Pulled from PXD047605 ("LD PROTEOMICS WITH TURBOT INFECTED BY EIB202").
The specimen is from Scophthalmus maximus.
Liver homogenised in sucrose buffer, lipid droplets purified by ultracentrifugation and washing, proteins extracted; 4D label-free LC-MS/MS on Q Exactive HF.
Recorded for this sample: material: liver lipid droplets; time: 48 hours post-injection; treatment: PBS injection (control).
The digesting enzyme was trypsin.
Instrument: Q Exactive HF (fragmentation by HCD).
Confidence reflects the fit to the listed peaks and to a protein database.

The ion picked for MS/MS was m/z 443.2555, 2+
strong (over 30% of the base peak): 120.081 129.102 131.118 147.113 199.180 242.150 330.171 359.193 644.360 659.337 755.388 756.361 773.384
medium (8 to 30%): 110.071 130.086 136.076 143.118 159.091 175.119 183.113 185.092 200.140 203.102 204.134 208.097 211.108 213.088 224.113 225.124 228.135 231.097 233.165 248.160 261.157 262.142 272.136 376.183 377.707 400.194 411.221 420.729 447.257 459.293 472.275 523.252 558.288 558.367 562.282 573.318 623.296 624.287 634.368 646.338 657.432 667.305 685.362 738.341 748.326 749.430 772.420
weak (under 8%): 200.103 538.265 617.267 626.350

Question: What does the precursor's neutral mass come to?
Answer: 884.496 Da, the result of (m/z minus 1.00728) times 2.

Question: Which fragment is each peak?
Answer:
mz,ion
359.193,y3
644.360,y6
755.388,y7-NH3
147.113,y1
242.150,b2
129.102,y1-H2O
225.124,b2-NH3
377.707,y7-H2O++
130.086,y1-NH3
772.420,y7
573.318,y5
472.275,y4
262.142,y2
626.350,y6-H2O

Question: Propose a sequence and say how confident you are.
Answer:
1. LQATLPDK 99%